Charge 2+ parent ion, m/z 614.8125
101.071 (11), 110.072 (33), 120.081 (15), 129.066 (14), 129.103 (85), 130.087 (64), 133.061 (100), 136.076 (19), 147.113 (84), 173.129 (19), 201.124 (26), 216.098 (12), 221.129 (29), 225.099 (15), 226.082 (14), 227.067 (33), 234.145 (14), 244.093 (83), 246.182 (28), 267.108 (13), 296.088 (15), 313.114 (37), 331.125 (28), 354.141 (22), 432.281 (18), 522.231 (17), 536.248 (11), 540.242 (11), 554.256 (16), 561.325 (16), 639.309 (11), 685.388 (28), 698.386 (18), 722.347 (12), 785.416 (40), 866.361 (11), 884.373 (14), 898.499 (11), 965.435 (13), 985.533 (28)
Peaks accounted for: 101.07 imm. Q, 110.07 imm. H, 129.10 y1-H2O, 130.09 y1-NH3, 147.11 y1, 173.13 internal-SL-CO, 201.12 internal-SL, 216.10 a2, 225.10 internal-SH, 226.08 b2-H2O, 227.07 b2-NH3, 244.09 b2, 246.18 y2, 267.11 internal-HE, 313.11 b3-H2O, 331.13 b3, 354.14 internal-SHE, 432.28 y4, 561.33 y5, 698.39 y6, 785.42 y7, 866.36 b8-H2O, 884.37 b8, 898.50 y8, 965.44 b9-H2O, 985.53 y9
Sequences that fit:
- DQSLSHESVVK [very strong]
Formula: C51H85N15O20; Calculated monoisotopic mass: 1227.6095 Da; Precursor mass error: +0.7 ppm; Intensity explained: 71%; Backbone bonds with an ion: 9 of 10; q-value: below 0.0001; Order not shown by the fragments: D1-Q2

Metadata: The sample was taken from Mus musculus. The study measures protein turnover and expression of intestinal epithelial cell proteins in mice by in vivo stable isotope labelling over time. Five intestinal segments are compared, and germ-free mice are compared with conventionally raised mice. Experimental condition: fraction: SAX fraction pH 11. The proteins had been digested by trypsin. The method of fragmentation was HCD.